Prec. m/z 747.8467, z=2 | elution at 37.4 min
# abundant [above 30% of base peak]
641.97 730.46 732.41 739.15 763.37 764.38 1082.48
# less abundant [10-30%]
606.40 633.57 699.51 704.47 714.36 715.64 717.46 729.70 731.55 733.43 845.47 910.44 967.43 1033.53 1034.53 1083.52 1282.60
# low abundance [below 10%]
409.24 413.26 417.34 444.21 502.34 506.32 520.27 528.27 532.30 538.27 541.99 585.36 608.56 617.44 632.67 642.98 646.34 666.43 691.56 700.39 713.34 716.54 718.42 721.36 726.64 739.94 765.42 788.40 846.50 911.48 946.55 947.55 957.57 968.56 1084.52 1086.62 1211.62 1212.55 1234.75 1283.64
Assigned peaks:
ion	m/z
y3	409.24
y4	538.27
y5	666.43
y6	763.37
y7	910.44
y8	967.43
y9	1082.48
y10	1211.62
y10(2+)	606.40
y11	1282.60
y11(2+)	641.97
b4	413.26
b5	528.27
b6	585.36
b7	732.41
b9	957.57
b10	1086.62
y4-H2O	520.27
b7-H2O	714.36
prec-H2O(2+)	739.15
b7 iso1	733.43
y6 iso1	764.38
y7 iso1	911.48
y8 iso1	968.56
y9 iso1	1083.52
y10 iso1	1212.55
y11 iso1	1283.64
Potential peptides:
#1 IVAEN[+0.9840]GFPQESM[+15.9949]R (high)
Modified residues: deamidation on N5 and oxidation on M12
Monoisotopic mass: 1493.6820 Da
Mass error: -2.1 ppm
Share of listed intensity explained: 64%
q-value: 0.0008
Source protein: Transcriptional attenuator, LytR family (SAMN02745229_04043, A0A1M6G871)
Location: 413-425
Species: Butyrivibrio fibrisolvens
Neutral mass: 1493.679 Da
Residues the ladder does not order: I1-V2, S11-R13

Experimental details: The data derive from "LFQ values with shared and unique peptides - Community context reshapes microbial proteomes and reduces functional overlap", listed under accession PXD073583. Digest: trypsin. Fragmentation | CID. The fragment scans are low resolution (about ±0.5 m/z).